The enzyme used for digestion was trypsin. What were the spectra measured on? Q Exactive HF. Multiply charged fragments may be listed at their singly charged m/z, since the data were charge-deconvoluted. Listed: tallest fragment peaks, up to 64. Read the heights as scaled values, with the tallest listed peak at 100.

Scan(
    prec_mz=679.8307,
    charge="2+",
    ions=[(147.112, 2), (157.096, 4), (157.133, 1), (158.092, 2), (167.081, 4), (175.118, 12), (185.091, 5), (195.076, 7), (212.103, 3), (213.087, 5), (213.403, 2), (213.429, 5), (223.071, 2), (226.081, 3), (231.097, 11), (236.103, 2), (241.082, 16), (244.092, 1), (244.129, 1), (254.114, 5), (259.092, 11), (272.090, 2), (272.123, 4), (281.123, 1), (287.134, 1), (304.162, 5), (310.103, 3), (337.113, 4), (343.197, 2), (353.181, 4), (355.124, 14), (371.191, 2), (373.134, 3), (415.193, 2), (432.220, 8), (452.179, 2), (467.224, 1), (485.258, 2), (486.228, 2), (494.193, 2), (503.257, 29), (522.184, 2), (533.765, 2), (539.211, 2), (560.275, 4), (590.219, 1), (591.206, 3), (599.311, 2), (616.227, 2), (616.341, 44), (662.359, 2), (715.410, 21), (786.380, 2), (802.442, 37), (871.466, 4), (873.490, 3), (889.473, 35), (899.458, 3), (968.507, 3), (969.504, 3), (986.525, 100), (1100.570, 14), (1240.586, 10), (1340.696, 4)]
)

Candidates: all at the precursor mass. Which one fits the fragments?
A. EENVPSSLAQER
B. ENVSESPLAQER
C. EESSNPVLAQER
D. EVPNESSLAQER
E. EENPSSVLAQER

E
Matched b and y ions: 9 for A, 6 for B, 8 for C, 5 for D and 12 for E.

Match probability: 99%
Identified fragments: {"internal-PS-CO": 157.096, "y1-NH3": 158.092, "internal-PS-H2O": 167.081, "y1": 175.118, "internal-PS": 185.091, "internal-NP": 212.103, "internal-EN-H2O": 226.081, "a2": 231.097, "b2-H2O": 241.082, "internal-EN": 244.092, "internal-PSS-H2O": 254.114, "b2": 259.092, "internal-PSS": 272.123, "y2-NH3": 287.134, "y2": 304.162, "b3-H2O": 355.124, "internal-PSSV": 371.191, "b3": 373.134, "y3-NH3": 415.193, "y3": 432.220, "b4-H2O": 452.179, "y9-NH3²⁺": 485.258, "y4-NH3": 486.228, "y4": 503.257, "b5-H2O": 539.211, "y5-NH3": 599.311, "y5": 616.341, "y6": 715.410, "y7": 802.442, "y8-H2O": 871.466, "y8": 889.473, "y9-H2O": 968.507, "y9-NH3": 969.504, "y9": 986.525, "y10": 1100.570}